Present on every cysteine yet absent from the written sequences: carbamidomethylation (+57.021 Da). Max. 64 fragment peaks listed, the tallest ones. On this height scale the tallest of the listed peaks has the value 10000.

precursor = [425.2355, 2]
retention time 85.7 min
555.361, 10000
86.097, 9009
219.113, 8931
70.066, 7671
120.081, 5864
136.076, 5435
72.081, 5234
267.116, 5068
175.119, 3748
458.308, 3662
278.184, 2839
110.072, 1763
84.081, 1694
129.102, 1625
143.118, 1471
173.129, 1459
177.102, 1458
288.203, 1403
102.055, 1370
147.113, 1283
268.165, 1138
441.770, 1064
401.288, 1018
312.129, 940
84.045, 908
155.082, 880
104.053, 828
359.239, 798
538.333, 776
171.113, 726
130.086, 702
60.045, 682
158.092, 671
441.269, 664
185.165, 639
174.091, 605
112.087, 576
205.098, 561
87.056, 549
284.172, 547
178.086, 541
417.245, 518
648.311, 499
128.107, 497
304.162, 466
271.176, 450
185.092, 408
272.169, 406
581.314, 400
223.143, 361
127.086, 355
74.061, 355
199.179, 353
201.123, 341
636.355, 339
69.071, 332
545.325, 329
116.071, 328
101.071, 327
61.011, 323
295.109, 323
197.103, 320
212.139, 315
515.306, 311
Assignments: [(175.119, "y1"), (288.203, "y2"), (401.288, "y3"), (458.308, "y4"), (555.361, "y5"), (278.184, "y5++"), (295.109, "b2"), (158.092, "y1-NH3"), (271.176, "y2-NH3"), (538.333, "y5-NH3"), (267.116, "a2"), (127.086, "internal PG-CO"), (143.118, "internal GL-CO"), (155.082, "internal PG"), (171.113, "internal GL"), (268.165, "internal PGL"), (70.066, "imm(P)"), (86.097, "imm(L/I)"), (104.053, "imm(M)"), (112.087, "imm(R-NH3)"), (136.076, "imm(Y)")]
Proposed peptide: YMPGLLR - 0.99
Chemical formula: C39H64N10O9S | Explained intensity: 55% | Order not fixed by the main ion series: Y1-M2

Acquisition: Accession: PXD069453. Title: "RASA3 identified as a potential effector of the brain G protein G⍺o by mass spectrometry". Derived from Mus musculus. The digesting enzyme was trypsin. Source instrument: Q Exactive Plus.